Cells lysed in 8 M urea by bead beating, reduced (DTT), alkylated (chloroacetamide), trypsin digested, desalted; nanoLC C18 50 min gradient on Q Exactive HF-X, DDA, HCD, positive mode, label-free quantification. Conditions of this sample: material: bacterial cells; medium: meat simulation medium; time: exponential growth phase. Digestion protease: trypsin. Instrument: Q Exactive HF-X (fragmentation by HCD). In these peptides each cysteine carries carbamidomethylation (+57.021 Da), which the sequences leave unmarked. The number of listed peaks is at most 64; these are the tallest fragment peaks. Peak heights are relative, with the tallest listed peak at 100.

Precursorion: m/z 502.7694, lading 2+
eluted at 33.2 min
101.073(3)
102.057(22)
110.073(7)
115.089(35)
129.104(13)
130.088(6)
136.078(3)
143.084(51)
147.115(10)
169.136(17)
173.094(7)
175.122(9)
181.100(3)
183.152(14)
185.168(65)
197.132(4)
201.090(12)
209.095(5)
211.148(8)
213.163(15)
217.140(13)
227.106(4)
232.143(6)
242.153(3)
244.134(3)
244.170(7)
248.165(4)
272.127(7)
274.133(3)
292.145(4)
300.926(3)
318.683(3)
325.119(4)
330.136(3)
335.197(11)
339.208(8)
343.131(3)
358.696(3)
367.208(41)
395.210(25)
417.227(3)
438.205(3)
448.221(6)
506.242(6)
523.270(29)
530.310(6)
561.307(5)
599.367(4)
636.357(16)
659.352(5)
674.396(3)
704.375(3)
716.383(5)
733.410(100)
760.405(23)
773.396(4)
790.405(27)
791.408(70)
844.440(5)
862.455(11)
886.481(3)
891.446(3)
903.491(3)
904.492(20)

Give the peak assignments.
immonium Q = 101.073, immonium E = 102.057, a2 = 115.089, immonium Y = 136.078, b2 = 143.084, int(AE-CO) = 173.094, y1 = 175.122, int(PL-CO) = 183.152, int(AE) = 201.090, int(EP-H2O) = 209.095, int(PL) = 211.148, int(EP) = 227.106, int(LQ) = 242.153, a3 = 244.134, b3 = 272.127, y5 2+ = 318.683, int(PLQ) = 339.208, y6-NH3 2+ = 358.696, y6 2+ = 367.208, y3 = 395.210, y4-NH3 = 506.242, y4 = 523.270, y5 = 636.357, y6-NH3 = 716.383, y6 = 733.410, y7-H2O = 844.440, y7 = 862.455

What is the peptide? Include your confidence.
AAEPLQGYR (high, 98%)

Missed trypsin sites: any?
Zero.

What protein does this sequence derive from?
Elongation factor 4 (lepA, A0A1D2JX39, Brochothrix thermosphacta), residues 290 to 298.

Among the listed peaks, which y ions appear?
y1, y3, y4, y5, y6 and y7.

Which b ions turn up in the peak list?
b2 and b3.